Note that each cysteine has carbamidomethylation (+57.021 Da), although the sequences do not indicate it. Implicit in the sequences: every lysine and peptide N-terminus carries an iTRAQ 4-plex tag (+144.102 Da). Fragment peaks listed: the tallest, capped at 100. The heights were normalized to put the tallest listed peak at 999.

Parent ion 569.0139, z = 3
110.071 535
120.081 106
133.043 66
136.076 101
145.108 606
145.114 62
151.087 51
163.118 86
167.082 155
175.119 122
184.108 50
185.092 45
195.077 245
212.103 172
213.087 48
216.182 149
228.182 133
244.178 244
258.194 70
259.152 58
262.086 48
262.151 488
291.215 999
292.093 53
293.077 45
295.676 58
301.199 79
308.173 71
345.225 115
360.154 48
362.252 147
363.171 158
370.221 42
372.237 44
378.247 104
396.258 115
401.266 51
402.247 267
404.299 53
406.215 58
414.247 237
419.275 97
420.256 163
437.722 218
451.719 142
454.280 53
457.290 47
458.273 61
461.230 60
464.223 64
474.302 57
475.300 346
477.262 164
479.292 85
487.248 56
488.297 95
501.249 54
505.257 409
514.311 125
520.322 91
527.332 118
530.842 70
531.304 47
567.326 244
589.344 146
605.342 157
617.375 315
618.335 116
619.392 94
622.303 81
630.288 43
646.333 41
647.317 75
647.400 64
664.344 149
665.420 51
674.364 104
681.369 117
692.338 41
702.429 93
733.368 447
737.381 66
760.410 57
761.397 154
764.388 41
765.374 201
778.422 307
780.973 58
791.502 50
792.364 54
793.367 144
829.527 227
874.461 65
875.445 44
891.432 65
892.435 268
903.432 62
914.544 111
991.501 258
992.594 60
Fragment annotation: y1 +K 291.215, y2 +Q 419.275, y3 +T 520.322, y4 +P 617.375, y7 +PSL 914.544, b1 +N 259.152, b2 +L 372.237, b4 +FK 791.502, b4^2 396.258, b6^2 +PS 488.297, y2-18 401.266, y2-17 402.247, b6-18^2 479.292, imm F 120.081, intact tag 145.108
Candidate: NLFKPSLPTQK, very strong
Chemical formula: C71[13C]9H133N18[15N]3O19; Precursor error: -5.9 ppm; Explained intensity: 23%; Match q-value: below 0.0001; Source protein: GDH/6PGL endoplasmic bifunctional protein (H6pd, Q8CFX1); Taxon: Mus musculus

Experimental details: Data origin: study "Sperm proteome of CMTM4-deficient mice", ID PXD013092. Species: Mus musculus. Sample conditions: material: sperm; itraq mix: Cmtm4 knockout and wild type. Cleaved with trypsin. Analysis was carried out on Q Exactive.